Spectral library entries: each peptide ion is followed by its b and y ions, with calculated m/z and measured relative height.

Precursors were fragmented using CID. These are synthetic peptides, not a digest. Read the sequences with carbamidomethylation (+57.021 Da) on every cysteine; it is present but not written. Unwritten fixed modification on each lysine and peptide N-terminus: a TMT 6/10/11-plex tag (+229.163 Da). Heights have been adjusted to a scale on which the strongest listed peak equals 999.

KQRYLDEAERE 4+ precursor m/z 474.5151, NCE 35
(291.201, 40) = b3+++ / (294.218, 20) = b1++ / (304.162, 40) = y2 / (345.555, 20) = b4+++ / (358.247, 20) = b2++ / (383.250, 30) = b5+++ / (421.592, 999) = b6+++ / (431.201, 20) = y7++ /
(433.204, 30) = y3 / (464.606, 70) = b7+++ / (488.285, 60) = b8+++ / (504.241, 90) = y4 / (531.300, 60) = b9+++ / (574.371, 30) = b5++ / (583.333, 20) = b10+++ / (590.783, 20) = y9++ /
(631.885, 20) = b6++ / (633.284, 200) = y5 / (696.406, 20) = b7++ / (731.925, 30) = b8++ / (748.311, 30) = y6

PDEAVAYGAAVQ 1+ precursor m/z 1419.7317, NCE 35
(442.250, 160) = b2 / (571.292, 160) = b3 / (642.330, 240) = b4 / (741.398, 420) = b5 / (812.435, 519) = b6 / (975.498, 509) = b7 / (1032.520, 290) = b8 / (1103.557, 559) = b9 /
(1174.594, 899) = b10 / (1273.663, 999) = b11

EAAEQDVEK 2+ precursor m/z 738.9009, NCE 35
(359.213, 250) = b1 / (360.210, 10) = y4++ / (376.276, 330) = y1 / (424.240, 10) = y5++ / (430.250, 210) = b2 / (488.761, 10) = y6++ / (501.287, 160) = b3 / (505.318, 300) = y2 /
(524.280, 10) = y7++ / (559.798, 30) = y8++ / (604.387, 799) = y3 / (630.330, 300) = b4 / (719.414, 160) = y4 / (758.388, 140) = b5 / (847.472, 160) = y5 / (873.415, 999) = b6 /
(972.484, 230) = b7 / (976.515, 160) = y6 / (1047.552, 170) = y7 / (1101.526, 240) = b8 / (1118.589, 310) = y8

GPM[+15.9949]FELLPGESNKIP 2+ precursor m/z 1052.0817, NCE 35
(787.488, 48) = y5 / (807.391, 48) = b5 / (920.475, 95) = b6 / (938.008, 428) = b13++ / (973.552, 24) = y7 / (994.550, 999) = b14++ / (1033.559, 214) = b7 / (1070.604, 333) = y8 /
(1183.688, 71) = y9 / (1296.772, 48) = y10 / (1316.676, 24) = b10